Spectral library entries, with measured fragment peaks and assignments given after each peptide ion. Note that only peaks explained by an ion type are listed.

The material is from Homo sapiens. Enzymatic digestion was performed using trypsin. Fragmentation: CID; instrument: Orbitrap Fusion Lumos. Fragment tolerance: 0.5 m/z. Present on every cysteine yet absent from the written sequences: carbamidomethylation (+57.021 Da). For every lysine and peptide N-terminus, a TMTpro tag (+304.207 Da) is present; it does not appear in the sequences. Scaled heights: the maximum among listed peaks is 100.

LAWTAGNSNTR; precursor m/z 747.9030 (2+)
390.40; 19 "a1 or y3"
418.42; 55 "b1"
419.29; 3 "b1 13C"
477.34; 4 "y4"
489.43; 40 "b2"
631.42; 5 "y6-NH3"
647.43; 7 "a3"
648.38; 20 "y6"
675.51; 31 "b3"
719.34; 23 "y7"
720.46; 6 "y7 13C"
738.76; 37 "precursor-H2O²⁺"
776.45; 14 "b4"
803.52; 5 "y8-NH3"
820.36; 36 "y8"
829.55; 6 "b5-H2O"
847.48; 18 "b5"
904.63; 7 "b6"
1006.62; 60 "y9"
1018.69; 9 "b7"
1077.54; 100 "y10"
1078.73; 10 "y10 13C"
1105.58; 5 "b8"
1219.71; 6 "b9"
1320.64; 7 "b10"
1321.62; 4 "b10 13C"
Match confidence: near certain, 99%